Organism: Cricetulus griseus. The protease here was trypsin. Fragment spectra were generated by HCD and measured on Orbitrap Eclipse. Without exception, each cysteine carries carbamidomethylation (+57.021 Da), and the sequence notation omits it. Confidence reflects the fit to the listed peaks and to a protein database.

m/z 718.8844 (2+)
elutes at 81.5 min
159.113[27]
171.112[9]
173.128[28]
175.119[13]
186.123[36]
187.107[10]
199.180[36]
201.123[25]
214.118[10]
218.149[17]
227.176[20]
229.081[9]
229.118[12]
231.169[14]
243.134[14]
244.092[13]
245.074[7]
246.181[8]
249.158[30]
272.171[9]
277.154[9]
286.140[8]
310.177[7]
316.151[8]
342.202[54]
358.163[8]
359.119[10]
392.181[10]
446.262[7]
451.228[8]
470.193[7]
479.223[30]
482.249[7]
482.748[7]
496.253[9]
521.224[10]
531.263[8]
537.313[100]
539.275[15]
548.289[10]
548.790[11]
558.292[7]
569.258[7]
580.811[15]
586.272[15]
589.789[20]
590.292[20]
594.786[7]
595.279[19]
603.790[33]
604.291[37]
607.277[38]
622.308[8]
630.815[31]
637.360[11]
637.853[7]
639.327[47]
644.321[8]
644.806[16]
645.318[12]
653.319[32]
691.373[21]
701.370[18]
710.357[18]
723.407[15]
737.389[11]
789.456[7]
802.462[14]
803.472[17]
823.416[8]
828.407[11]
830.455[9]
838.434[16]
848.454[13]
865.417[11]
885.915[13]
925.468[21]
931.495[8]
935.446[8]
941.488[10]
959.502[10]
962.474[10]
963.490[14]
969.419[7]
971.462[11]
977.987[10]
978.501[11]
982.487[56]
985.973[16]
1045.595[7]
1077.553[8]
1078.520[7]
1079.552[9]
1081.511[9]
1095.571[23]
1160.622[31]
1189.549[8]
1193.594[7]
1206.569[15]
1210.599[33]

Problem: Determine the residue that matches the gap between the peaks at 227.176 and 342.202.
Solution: That is a gap of 115.026, so it matches aspartate (D) (residue mass 115.027).

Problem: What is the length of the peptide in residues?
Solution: Peptide length = 14 residues.

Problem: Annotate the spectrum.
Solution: 175.119 -> y1; 199.180 -> a2; 227.176 -> b2; 272.171 -> y2; 286.140 -> int DLG; 342.202 -> b3; 482.748 -> y10-H2O 2+; 537.313 -> y5; 548.289 -> y11 2+; 548.790 -> y11 2+ 13C; 723.407 -> y7; 838.434 -> y8; 925.468 -> y9; 982.487 -> y10; 1077.553 -> y11-H2O; 1095.571 -> y11; 1210.599 -> y12

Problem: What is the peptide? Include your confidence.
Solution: LLDLGSDSVPPAPR - near certain, 99%

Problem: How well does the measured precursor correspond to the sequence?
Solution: Theoretical m/z 718.8908; mass error -8.9 ppm.

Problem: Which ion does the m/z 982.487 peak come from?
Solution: The ion y10 gives the peak at m/z 982.487; it corresponds to the last 10 residues (GSDSVPPAPR), charge 1+.

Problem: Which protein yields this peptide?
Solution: Reticulon (Rtn4, A0A9J7J7W4), residues 80 to 93.